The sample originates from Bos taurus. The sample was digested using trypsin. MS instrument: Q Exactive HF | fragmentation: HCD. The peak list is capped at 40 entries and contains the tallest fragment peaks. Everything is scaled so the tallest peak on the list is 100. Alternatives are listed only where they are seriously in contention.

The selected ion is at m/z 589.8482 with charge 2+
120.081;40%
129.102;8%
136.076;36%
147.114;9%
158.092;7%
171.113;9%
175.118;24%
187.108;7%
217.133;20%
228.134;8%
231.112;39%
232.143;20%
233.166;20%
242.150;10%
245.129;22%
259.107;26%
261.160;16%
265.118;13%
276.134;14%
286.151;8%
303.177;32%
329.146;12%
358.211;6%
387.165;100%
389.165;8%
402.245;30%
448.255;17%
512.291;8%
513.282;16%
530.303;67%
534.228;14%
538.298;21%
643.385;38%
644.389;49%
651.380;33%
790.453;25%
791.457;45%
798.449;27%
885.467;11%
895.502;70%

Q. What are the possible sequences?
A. LGIPFIYSLR
Confidence: secure, 99%
Alternatives: none close

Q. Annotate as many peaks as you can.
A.
120.081 → imm. F
136.076 → imm. Y
158.092 → y1-NH3
171.113 → b2
175.118 → y1
358.211 → y3-NH3
448.255 → y7²⁺
538.298 → y4
651.380 → y5
798.449 → y6
895.502 → y7

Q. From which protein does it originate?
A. UDP-glucuronosyltransferase (UGT2A1, G3N150), residues 164 to 173.